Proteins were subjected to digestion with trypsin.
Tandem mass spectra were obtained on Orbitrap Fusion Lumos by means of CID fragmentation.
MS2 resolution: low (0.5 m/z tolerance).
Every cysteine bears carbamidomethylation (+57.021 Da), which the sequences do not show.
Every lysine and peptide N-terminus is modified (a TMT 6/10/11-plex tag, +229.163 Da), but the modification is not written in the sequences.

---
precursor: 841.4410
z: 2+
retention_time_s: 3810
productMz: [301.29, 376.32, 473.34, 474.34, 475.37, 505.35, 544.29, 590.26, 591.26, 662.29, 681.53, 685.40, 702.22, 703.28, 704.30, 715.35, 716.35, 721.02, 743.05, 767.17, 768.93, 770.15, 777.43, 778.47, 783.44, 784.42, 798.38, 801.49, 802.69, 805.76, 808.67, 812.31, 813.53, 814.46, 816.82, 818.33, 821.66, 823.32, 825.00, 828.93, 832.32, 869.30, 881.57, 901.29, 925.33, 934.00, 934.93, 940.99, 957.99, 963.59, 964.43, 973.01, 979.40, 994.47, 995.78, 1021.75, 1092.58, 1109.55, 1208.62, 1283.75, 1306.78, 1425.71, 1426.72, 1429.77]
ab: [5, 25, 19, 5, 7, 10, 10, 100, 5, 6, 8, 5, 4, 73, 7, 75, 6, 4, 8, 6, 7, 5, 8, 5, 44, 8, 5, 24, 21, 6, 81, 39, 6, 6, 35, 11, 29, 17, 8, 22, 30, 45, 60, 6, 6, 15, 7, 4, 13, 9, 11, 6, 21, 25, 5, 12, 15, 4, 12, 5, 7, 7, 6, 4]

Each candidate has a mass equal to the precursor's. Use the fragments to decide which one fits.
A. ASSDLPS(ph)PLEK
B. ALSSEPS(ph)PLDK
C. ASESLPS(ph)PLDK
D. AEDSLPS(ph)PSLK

A, that is, ASSDLPS(ph)PLEK.

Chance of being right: 99%
Identified fragments:
mz,ion
301.29,b1
376.32,y1
505.35,y2
590.26,b4
591.26,b4 iso1
685.40,b5-H2O
703.28,b5
704.30,b5 iso1
715.35,y4
716.35,y4 iso1
832.32,p-H2O^2+
869.30,b7-H3PO4
881.57,y6-H3PO4
979.40,y6
994.47,y7-H3PO4
1092.58,y7
1109.55,y8-H3PO4
1208.62,b10-H3PO4
1283.75,y10-H3PO4